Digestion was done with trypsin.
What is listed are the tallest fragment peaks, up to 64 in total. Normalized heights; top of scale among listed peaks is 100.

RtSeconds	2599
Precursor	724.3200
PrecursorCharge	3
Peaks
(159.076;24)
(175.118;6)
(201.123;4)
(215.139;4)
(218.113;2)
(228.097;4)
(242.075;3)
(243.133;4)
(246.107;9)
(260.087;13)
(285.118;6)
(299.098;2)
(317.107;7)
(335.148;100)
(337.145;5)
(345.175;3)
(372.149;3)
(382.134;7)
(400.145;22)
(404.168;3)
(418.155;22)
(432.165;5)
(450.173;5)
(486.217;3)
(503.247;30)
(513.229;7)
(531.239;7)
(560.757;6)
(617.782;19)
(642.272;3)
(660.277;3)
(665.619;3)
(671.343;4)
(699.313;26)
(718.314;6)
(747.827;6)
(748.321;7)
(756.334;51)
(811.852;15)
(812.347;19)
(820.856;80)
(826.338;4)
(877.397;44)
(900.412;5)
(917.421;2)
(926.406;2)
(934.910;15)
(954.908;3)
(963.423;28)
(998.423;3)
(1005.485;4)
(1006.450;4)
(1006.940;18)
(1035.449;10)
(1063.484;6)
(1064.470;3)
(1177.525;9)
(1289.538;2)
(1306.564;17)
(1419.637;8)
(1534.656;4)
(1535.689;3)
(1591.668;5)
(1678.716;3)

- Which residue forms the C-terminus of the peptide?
  Arginine, symbol R.

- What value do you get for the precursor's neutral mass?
  2169.938 Da = 3 × (m/z − 1.00728).

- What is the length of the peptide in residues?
  The peptide has 19 residues.

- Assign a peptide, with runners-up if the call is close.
  TGSGDIENYNDATQVRDC[Carbamidomethyl]R
Chance of being right: 99%

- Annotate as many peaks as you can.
  175.118 [y1 +R]; 335.148 [y2 +C[Carbamidomethyl]]; 450.173 [y3 +D]; 1005.485 [y8]; 503.247 [y8(2+)]; 560.757 [y9(2+) +D]; 617.782 [y10(2+) +N]; 699.313 [y11(2+) +Y]; 756.334 [y12(2+) +N]; 820.856 [y13(2+) +E]; 877.397 [y14(2+) +I]; 934.910 [y15(2+) +D]; 963.423 [y16(2+) +G]; 1006.940 [y17(2+) +S]; 1035.449 [y18(2+) +G]; 159.076 [b2 +TG]; 246.107 [b3 +S]; 418.155 [b5 +GD]; 531.239 [b6 +I]; 660.277 [b7 +E]; 432.165 [y3-18]; 917.421 [y7-17]; 747.827 [y12-17(2+)]; 811.852 [y13-18(2+)]; 812.347 [y13-17(2+)]; 954.908 [y16-17(2+)]; 998.423 [y17-17(2+)]; 228.097 [b3-18]; 285.118 [b4-18]; 400.145 [b5-18]; 513.229 [b6-18]; 642.272 [b7-18]; 218.113 [a3]; 718.314 [prec-18(3+)]; 215.139 [internal IE-28]; 242.075 [internal SGD-18]; 243.133 [internal IE]; 260.087 [internal SGD]; 317.107 [internal GSGD]

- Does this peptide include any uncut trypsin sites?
  1 skipped, after R16.

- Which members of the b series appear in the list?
  b2, b3, b5, b6 and b7.